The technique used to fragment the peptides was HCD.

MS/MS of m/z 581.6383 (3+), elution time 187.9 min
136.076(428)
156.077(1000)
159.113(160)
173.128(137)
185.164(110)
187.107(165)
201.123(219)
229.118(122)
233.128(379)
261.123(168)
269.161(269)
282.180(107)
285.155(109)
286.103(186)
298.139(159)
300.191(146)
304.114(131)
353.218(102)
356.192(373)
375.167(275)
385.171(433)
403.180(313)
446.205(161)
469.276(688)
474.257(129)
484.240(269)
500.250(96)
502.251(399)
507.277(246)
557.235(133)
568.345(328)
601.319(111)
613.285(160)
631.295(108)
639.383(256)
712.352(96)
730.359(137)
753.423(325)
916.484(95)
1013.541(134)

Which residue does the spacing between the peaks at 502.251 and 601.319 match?
Spacing 99.068 -> valine (V), residue mass 99.068.

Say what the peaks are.
ion	m/z
y1	156.077
y4	469.276
b4-H2O	385.171
immonium Y	136.076
b5	502.251
int(PY-CO)	233.128
y3	356.192
y5	568.345
y7	753.423
b4	403.180
int(PYN)	375.167
y2	269.161
b5-H2O	484.240
y6	639.383
y9++	507.277
int(TV)	201.123
int(SDT-H2O)	286.103
int(PY)	261.123
b2	187.107
int(PYNA)	446.205
a2	159.113
int(TVV)	300.191
int(TV-CO)	173.128
b7	730.359
y9	1013.541
int(SDT)	304.114
a5	474.257
int(VE)	229.118
b6	601.319
int(NAV)	285.155
int(TVV-H2O)	282.180
b7-H2O	712.352
y8	916.484

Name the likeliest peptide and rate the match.
VSDTVVEPYNAVLSIH
Posterior probability: 99%
Alternatives: none found

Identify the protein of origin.
Tubulin beta-1 chain (TUBB1, Q9H4B7), residues 175 to 190.